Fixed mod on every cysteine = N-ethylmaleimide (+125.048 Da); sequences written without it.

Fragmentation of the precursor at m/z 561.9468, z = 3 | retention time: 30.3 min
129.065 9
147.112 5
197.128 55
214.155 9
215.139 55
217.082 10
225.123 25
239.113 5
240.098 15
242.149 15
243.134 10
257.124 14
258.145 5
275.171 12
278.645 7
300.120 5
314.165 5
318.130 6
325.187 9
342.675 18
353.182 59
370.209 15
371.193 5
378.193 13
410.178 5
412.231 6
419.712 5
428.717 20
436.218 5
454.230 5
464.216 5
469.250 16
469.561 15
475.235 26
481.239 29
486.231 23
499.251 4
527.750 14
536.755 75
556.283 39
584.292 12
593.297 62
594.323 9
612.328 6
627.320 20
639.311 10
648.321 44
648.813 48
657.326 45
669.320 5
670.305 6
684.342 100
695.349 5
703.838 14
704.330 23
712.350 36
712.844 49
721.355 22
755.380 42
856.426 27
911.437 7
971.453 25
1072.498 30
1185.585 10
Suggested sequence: ELQQLTDTAGASGHQK 99%
Mods: none; Theoretical neutral mass: 1682.8224 Da; Mass error: -2.3 ppm; Matched intensity: 84%; Bonds covered: 14 of 15; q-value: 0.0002; Stretches of unproven order: E1-L2
Peak assignments:
* 129.07 = AG internal
* 147.11 = y1+
* 214.16 = LQ-CO internal
* 215.14 = a2+
* 217.08 = TD internal
* 225.12 = b2-H2O+
* 242.15 = LQ internal
* 243.13 = b2+
* 257.12 = QQ internal
* 258.15 = y2-NH3+
* 275.17 = y2+
* 278.65 = y5++
* 300.12 = TDT-H2O internal
* 314.17 = y6++
* 318.13 = TDT internal
* 342.68 = y7++
* 353.18 = b3-H2O+
* 370.21 = LQQ internal
* 371.19 = b3+
* 378.19 = y8++
* 410.18 = SGHQ internal
* 412.23 = y3+
* 419.71 = y9-H2O++
* 428.72 = y9++
* 469.25 = y4+
* 481.24 = b4-H2O+
* 486.23 = y10++
* 499.25 = b4+
* 527.75 = y11-H2O++
* 536.76 = y11++
* 556.28 = y5+
* 584.29 = y12-H2O++
* 593.30 = y12++
* 594.32 = b5-H2O+
* 627.32 = y6+
* 648.32 = y13-H2O++
* 648.81 = y13-NH3++
* 657.33 = y13++
* 684.34 = y7+
* 712.35 = y14-H2O++
* 712.84 = y14-NH3++
* 721.36 = y14++
* 755.38 = y8+
* 856.43 = y9+
* 971.45 = y10+
* 1072.50 = y11+
* 1185.59 = y12+

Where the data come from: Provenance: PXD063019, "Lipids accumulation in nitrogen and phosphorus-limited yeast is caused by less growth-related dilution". Species in the dataset: Yarrowia lipolytica and Rhodotorula toruloides. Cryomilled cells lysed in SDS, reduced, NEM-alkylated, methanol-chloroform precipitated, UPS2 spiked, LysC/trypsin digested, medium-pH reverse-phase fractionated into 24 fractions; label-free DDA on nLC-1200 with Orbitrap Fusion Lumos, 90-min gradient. Recorded for this sample: strain: IFO0880; material: cells; method: label-free data-dependent acquisition, Orbitrap Fusion Lumos. Enzyme: trypsin. Fragmentation by HCD.